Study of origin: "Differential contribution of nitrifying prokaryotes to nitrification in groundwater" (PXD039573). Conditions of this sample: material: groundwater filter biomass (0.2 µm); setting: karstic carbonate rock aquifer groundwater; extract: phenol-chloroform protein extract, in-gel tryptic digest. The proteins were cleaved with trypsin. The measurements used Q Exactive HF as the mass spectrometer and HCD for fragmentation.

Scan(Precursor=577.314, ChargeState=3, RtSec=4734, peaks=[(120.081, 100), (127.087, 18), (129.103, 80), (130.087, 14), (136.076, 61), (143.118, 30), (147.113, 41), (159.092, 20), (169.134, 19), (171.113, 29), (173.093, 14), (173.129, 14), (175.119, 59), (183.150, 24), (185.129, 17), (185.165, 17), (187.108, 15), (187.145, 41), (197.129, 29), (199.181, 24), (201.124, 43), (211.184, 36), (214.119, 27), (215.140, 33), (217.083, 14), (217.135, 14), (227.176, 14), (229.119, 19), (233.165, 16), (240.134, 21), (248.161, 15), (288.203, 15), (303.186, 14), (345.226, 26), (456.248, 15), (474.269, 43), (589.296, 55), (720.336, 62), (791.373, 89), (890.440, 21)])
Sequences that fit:
1) VNVELLTAVAMDEGLR 0.99
Modifications: none; Theoretical neutral mass: 1728.9080 Da; Share of listed intensity explained: 33%; Bonds covered: 9 of 15; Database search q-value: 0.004; Precursor neutral mass: 1728.920 Da; Order not fixed by the main ion series: V1-N2, V3-A8
Annotation: 175.12 [y1], 214.12 [b2], 288.20 [y2], 345.23 [y3], 456.25 [NVEL internal], 474.27 [y4], 589.30 [y5], 720.34 [y6], 791.37 [y7], 890.44 [y8]